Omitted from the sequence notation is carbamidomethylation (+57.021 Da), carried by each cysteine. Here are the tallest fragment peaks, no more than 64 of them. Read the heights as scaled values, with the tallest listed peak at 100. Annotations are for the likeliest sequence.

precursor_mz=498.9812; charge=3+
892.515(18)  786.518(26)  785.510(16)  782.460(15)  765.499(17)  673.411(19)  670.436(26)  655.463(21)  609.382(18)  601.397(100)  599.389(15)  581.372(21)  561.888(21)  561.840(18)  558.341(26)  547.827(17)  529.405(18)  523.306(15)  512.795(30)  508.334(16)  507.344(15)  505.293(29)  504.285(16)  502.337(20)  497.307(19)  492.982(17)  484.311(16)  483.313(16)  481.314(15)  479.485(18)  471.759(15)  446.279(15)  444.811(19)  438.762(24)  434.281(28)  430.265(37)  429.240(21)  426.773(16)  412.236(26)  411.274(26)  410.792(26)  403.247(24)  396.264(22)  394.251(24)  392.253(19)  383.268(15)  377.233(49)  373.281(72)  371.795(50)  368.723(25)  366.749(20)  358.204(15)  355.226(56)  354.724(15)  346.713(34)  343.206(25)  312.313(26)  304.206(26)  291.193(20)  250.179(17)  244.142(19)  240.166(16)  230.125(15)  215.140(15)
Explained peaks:
373.281	y3
601.397	y5
785.510	y7
481.314	b4
609.382	b5
497.307	b9²⁺
561.840	b10²⁺
484.311	y4-H2O
346.713	b6-H2O²⁺
438.762	b8-H2O²⁺
492.982	parent-H2O³⁺
Top candidate: (pyro)-QIKKQTALVELLK
P(correct): 0.98
Mods: cyclisation to pyroglutamate on the N-terminus | Molecular formula: C69H123N17O19 | Calculated monoisotopic mass: 1493.9181 Da | Error: +2.4 ppm | Intensity explained: 23% | Backbone bonds with an ion: 6 of 12 | Measured neutral mass: 1493.922 Da | Residues the ladder does not order: Q1-K4, A7-L8, L11-K13

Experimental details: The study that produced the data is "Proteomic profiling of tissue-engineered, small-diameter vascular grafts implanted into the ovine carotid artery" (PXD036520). The material is from Ovis aries. Proteomic profiling of biodegradable small-diameter tissue-engineered vascular grafts explanted from the sheep carotid artery after long-term implantation, to find molecular signatures of graft remodelling or failure. Grafts are compared with intact contralateral carotid arteries from the same animals. Digestion of the proteins employed trypsin. Instrument of acquisition: timsTOF Pro.